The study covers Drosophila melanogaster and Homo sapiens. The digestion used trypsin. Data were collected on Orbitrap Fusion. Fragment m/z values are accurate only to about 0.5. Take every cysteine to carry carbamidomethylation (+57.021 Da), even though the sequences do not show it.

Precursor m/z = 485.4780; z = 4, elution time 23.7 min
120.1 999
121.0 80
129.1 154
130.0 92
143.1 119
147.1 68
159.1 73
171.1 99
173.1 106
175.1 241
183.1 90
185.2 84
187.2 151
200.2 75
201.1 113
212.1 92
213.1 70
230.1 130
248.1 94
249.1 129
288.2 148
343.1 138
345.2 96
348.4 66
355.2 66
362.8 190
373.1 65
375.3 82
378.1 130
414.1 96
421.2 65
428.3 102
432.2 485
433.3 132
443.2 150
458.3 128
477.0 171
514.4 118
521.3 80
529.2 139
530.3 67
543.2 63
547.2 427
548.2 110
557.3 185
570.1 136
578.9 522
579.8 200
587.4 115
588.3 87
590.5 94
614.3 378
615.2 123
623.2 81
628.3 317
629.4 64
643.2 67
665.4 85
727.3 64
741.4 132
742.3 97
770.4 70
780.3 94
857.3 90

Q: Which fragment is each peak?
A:
ion	m/z
y1+	175.1
y2+	288.2
y3+	375.3
y4+	432.2
y5+	547.2
b10++	623.2
y4-H2O+	414.1
y5-H2O+	529.2
b2-H2O+	248.1
b2-NH3+	249.1
b3-NH3+	378.1
b8-H2O++	521.3
b9-H2O++	578.9
b10-H2O++	614.3
imm(F)	120.1
imm(W)	159.1
y4+ iso1	433.3
y5+ iso1	548.2

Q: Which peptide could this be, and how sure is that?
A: QHEPIHMWDAFDGSLR
Assignment confidence: secure

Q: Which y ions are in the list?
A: y1, y2, y3, y4 and y5.

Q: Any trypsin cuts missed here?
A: None were missed.

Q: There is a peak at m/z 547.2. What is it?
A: The peak at m/z 547.2 comes from y5+, that is, the last 5 residues (DGSLR), charge 1+.

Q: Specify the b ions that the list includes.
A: b10.